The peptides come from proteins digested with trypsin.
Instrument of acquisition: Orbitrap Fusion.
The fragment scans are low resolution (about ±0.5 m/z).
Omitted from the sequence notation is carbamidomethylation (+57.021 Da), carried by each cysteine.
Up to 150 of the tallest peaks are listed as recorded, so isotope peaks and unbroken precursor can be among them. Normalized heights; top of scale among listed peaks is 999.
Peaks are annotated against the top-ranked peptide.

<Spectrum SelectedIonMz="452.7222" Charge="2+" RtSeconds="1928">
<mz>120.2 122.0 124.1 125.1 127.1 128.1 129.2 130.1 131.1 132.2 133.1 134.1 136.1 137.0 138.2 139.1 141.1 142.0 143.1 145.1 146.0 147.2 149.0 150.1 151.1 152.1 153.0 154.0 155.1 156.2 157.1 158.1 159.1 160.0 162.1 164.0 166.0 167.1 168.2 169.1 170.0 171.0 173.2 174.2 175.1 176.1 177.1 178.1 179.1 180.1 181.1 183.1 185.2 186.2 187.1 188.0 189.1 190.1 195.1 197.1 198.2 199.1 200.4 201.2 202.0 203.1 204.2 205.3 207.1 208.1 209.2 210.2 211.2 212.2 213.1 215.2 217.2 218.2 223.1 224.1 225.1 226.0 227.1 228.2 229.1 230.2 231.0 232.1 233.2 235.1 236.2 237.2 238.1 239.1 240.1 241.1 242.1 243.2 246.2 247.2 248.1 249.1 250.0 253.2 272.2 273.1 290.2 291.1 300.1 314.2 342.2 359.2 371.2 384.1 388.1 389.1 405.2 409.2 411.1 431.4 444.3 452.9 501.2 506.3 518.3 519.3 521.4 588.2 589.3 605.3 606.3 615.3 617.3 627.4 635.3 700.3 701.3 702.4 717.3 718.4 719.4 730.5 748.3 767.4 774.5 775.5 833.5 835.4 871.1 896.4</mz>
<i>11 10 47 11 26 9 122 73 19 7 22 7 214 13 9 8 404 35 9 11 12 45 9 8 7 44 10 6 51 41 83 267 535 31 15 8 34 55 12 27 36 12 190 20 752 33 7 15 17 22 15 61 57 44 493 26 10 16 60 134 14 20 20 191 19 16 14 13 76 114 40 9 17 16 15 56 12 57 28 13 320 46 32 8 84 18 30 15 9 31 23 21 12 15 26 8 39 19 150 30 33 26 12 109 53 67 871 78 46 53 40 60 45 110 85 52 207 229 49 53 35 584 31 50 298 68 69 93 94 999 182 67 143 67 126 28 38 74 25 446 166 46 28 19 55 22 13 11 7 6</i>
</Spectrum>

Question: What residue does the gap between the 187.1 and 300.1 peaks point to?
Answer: gap=113.0; residue=leucine or isoleucine (L/I); residue mass=113.1

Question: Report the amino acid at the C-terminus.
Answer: R, that is, arginine.

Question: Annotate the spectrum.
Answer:
* 175.1 = y(1) +R
* 290.2 = y(2) +D
* 405.2 = y(3) +D
* 518.3 = y(4) +L
* 605.3 = y(5) +S
* 718.4 = y(6) +L
* 187.1 = b(2) +GE
* 300.1 = b(3) +L
* 615.3 = b(6) +SLD
* 157.1 = y(1)-H2O
* 158.1 = y(1)-NH3
* 501.2 = y(4)-NH3
* 588.2 = y(5)-NH3
* 700.3 = y(6)-H2O
* 701.3 = y(6)-NH3
* 169.1 = b(2)-H2O
* 159.1 = a(2)
* 519.3 = y(4)+i
* 606.3 = y(5)+i
* 719.4 = y(6)+i

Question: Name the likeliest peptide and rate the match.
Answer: GELSLDDR (high, 99%)

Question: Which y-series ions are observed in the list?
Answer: y1, y2, y3, y4, y5 and y6.

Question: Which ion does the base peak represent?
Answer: That's y(5) at m/z 605.3, in other words the last 5 residues (SLDDR), charge 1+.

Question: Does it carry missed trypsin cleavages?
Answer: Zero.

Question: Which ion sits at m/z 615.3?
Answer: The peak at m/z 615.3 is assigned to b(6), which represents the first 6 residues (GELSLD), charge 1+.